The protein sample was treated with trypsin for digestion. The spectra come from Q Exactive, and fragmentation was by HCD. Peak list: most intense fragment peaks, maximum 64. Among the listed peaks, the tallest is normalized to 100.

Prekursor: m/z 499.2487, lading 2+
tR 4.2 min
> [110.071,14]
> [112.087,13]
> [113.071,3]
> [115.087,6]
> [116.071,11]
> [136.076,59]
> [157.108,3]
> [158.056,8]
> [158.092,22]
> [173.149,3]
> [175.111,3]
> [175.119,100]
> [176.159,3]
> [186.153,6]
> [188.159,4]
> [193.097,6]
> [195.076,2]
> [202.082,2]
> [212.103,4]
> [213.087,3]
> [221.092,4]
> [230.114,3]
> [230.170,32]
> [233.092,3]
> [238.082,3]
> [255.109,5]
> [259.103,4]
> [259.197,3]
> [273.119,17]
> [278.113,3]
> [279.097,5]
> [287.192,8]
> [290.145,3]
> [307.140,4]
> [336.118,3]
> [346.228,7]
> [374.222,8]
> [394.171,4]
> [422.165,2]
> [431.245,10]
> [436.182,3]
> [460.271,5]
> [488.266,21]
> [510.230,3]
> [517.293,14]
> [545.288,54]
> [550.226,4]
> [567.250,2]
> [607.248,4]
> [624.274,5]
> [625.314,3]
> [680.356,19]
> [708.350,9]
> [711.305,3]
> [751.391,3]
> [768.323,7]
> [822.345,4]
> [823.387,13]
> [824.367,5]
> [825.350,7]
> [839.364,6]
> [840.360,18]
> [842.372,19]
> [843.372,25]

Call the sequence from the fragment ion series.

At charge 2+, a precursor m/z of 499.2487 gives a neutral mass of 996.483 Da.

y fragments, read from the C-terminus, starting with one water and one proton (19.018):
y1 175.119: +156.101 = R
y2 290.145: +115.026 = D
y4 510.230: +220.085 = a gap (could be G + Y, in either order)
y5 567.250: +57.020 = G
y6 624.274: +57.024 = G
y7 711.305: +87.031 = S
Remaining mass between the last y ion and MH+: 286.19 = G with the terminal +229.16

b ladder, starting at 1.007 for a proton, read from the N-terminus:
b1 287.192: +286.185 = G with the terminal +229.16
b2 374.222: +87.030 = S
b3 431.245: +57.023 = G
b4 488.266: +57.021 = G
b5 545.288: +57.022 = G
b6 708.350: +163.062 = Y
Difference between MH+ less water and the last b ion: 271.13 = a gap (could be D + R, in either order)

matched_peptide = [TMT6plex]-GSGGGYDR; calculated_mass = 996.483 Da.

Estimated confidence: almost certain, 99%
Fragment assignments: 175.119 y1; 290.145 y2; 510.230 y4; 567.250 y5; 624.274 y6; 711.305 y7; 287.192 b1; 374.222 b2; 431.245 b3; 488.266 b4; 545.288 b5; 708.350 b6; 157.108 y1-H2O; 158.092 y1-NH3; 273.119 y2-NH3; 436.182 y3-NH3; 550.226 y5-NH3; 607.248 y6-NH3; 259.197 a1; 346.228 a2; 460.271 a4; 517.293 a5; 680.356 a6; 193.097 internal GY-CO; 202.082 internal SGG; 221.092 internal GY; 259.103 internal SGGG; 278.113 internal GGY; 279.097 internal YD; 336.118 internal GYD; 112.087 R-NH3 immonium; 136.076 Y immonium; 230.170 tag ion